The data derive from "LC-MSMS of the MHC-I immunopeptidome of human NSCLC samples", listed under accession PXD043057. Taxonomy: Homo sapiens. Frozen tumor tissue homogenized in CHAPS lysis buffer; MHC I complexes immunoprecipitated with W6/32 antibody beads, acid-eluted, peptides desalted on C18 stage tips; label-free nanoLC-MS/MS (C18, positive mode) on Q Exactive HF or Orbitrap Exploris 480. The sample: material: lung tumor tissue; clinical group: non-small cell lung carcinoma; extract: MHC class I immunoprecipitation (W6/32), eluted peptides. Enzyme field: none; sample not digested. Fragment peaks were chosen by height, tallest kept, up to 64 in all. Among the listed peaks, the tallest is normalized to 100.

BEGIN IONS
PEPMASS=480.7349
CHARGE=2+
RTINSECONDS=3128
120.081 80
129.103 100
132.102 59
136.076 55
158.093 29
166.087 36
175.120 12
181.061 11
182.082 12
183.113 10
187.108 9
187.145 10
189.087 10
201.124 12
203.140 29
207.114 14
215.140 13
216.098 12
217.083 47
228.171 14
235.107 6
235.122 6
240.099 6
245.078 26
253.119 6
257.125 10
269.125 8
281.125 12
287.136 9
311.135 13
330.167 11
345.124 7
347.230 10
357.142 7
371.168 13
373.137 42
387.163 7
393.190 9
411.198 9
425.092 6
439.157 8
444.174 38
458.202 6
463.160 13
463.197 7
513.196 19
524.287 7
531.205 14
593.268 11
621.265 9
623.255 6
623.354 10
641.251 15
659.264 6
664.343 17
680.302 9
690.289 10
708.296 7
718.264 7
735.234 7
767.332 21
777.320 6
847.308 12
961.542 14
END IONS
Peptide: DEQASQVAL, 0.99
Formula: C39H65N11O17
Theoretical neutral mass: 959.4560 Da
Error: -0.8 ppm
Bond coverage: 7 of 8
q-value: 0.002
Source protein: Tumor necrosis factor receptor superfamily member 25 (TNFRSF25, Q93038)
Protein positions: 96-104
Protein's organism: Homo sapiens
Observed mass: 959.455 Da
Residues whose order the peaks leave open: D1-E2
Peak annotations: 132.102 (y1 +L); 203.140 (y2 +A); 245.078 (b2 +DE); 373.137 (b3 +Q); 444.174 (b4 +A); 531.205 (b5 +S); 659.264 (b6 +Q); 513.196 (b5-H2O); 641.251 (b6-H2O); 217.083 (a2); 269.125 (int. QAS-H2O); 287.136 (int. QAS)